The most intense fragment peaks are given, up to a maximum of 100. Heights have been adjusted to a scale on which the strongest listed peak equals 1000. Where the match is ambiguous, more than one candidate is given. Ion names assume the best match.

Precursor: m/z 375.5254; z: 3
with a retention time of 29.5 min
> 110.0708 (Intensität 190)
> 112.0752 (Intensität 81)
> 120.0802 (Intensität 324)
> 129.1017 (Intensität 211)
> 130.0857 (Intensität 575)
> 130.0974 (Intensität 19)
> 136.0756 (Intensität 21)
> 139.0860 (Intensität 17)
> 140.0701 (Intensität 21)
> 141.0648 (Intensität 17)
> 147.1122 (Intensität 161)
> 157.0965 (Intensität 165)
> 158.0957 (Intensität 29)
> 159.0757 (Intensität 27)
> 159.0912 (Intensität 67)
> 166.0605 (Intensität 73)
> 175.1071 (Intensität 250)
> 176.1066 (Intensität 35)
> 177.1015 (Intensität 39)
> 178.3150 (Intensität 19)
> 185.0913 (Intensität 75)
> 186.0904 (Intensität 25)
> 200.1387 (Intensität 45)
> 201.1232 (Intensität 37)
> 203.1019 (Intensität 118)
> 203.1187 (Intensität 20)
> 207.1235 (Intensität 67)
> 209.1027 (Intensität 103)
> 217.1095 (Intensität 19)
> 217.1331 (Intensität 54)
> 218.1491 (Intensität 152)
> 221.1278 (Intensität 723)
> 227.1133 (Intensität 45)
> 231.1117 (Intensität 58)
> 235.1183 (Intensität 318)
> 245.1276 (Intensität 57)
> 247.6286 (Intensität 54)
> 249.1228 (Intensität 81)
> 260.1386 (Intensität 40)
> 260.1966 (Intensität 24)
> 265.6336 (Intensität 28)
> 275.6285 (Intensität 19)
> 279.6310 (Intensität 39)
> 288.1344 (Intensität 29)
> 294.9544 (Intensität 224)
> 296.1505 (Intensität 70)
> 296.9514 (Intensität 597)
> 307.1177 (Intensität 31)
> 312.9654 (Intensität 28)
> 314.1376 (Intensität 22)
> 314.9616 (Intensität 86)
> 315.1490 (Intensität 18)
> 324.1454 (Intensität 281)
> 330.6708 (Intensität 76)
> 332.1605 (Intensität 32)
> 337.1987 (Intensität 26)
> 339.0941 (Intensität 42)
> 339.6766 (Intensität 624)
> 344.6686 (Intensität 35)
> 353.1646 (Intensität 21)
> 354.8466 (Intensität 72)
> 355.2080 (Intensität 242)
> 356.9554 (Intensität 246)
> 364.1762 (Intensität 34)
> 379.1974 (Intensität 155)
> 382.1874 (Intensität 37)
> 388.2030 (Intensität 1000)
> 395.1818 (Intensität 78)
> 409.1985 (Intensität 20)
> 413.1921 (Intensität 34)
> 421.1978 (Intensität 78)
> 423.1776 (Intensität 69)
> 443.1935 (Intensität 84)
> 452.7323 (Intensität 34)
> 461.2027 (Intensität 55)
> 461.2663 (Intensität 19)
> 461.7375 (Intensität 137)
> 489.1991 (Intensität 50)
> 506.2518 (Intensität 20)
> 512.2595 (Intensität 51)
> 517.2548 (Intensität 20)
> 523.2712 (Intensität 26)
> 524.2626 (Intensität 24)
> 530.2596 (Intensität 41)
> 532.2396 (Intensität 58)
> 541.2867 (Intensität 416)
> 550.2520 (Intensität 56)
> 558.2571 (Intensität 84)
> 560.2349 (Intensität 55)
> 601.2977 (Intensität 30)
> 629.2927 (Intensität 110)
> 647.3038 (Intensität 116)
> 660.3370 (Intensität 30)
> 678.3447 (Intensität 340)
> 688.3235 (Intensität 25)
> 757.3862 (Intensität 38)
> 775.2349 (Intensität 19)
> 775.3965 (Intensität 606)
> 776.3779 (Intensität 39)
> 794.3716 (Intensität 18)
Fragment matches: y1 147.1122, y2 218.1491, y3 355.2080, y4 541.2867, y5 678.3447, y5 2+ 339.6766, y6 775.3965, y6 2+ 388.2030, y7 2+ 461.7375, y8 2+ 512.2595, b2 203.1019, y1-H2O 129.1017, y1-NH3 130.0857, y2-H2O 200.1387, y2-NH3 201.1232, y3-H2O 337.1987, y4-NH3 524.2626, b2-H2O 185.0913, b3-H2O 332.1605, a2 175.1071, internal PH-CO 207.1235, internal HA 209.1027, internal FP-CO 217.1331, internal TF-CO 221.1278, internal TF-H2O 231.1117, internal PH 235.1183, internal FP 245.1276, internal TF 249.1228, internal HW-CO 296.1505, internal HW 324.1454, internal FPH 382.1874, internal WHA 395.1818, internal PHW 421.1978, internal HWH 461.2027, internal HWHA 532.2396, internal PHWH 558.2571, internal PHWHA 629.2927, imm. H 110.0708, imm. F 120.0802, imm. W 159.0912
Peptide: TTFPHWHAK
Certainty: secure, 99%
PTMs: none; Theoretical neutral mass: 1123.5563 Da; Precursor error: -1.7 ppm; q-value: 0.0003; Measured neutral mass: 1123.554 Da; Order not fixed by the main ion series: none

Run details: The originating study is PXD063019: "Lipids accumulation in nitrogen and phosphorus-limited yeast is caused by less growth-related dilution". The study's record names Yarrowia lipolytica and Rhodotorula toruloides. Recorded for this sample: strain: IFO0880; material: cells; method: label-free data-dependent acquisition, Orbitrap Fusion Lumos. The proteins underwent trypsin digestion. The spectra were recorded with HCD fragmentation.